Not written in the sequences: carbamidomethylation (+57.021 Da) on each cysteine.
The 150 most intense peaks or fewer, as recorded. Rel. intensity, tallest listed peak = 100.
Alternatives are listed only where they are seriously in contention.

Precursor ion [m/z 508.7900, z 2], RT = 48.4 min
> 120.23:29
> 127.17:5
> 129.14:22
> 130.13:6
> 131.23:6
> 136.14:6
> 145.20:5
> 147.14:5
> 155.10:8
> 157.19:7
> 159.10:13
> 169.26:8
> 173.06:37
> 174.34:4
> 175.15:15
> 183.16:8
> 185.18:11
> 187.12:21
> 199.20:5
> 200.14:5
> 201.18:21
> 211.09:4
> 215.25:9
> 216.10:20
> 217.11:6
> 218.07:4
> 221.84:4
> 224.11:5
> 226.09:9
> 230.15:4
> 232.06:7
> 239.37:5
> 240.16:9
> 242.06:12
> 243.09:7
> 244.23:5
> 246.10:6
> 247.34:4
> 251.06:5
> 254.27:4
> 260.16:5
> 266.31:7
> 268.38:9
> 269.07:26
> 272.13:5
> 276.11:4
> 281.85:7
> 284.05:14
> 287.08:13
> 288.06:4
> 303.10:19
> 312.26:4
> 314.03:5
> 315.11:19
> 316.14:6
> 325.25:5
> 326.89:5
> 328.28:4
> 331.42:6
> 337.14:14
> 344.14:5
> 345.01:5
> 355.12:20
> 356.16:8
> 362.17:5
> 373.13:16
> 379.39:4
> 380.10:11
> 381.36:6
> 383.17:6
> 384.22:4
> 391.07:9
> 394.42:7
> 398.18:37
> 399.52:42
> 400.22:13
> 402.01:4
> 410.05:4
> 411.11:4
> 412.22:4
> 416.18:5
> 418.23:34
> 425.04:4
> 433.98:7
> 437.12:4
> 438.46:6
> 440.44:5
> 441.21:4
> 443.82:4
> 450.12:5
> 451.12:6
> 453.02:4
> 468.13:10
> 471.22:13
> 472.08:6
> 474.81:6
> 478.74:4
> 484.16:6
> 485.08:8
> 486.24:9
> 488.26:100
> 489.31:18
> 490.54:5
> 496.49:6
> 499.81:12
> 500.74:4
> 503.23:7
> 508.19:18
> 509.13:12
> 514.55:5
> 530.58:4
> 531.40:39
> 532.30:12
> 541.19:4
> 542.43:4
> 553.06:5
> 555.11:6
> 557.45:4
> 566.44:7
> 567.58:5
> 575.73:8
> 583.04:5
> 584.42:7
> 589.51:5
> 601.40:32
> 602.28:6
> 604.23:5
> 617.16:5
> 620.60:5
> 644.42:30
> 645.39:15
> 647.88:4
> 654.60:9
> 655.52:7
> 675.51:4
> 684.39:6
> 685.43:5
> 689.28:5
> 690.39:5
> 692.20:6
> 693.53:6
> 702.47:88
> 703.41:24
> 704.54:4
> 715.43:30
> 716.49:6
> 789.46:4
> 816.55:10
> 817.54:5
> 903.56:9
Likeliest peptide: LSTALLDAGR
Confidence: 0.99
Precursor mass error: -0.7 ppm; Bonds covered: 8 of 9; Precursor neutral mass: 1015.565 Da; Order taken from the database: A8-G9
Marked peaks: 173.06 [a2], 175.15 [y1], 183.16 [b2-18], 201.18 [b2], 303.10 [y3], 373.13 [b4], 400.22 [y4-18], 418.23 [y4], 486.24 [b5], 499.81 [precursor-18^2], 531.40 [y5], 532.30 [y5 isotope], 644.42 [y6], 645.39 [y6 isotope], 715.43 [y7], 716.49 [y7 isotope], 816.55 [y8], 817.54 [y8 isotope], 903.56 [y9]

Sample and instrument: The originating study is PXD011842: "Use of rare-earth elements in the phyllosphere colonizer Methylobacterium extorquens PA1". In terms of species, the sample is from Methylorubrum extorquens PA1. The sample: strain: PA1; material: bacterial cells. The digestion used trypsin. Fragmentation was carried out by HCD, with Orbitrap Fusion as the instrument. Low-resolution MS/MS; allow 0.5 m/z on fragment masses.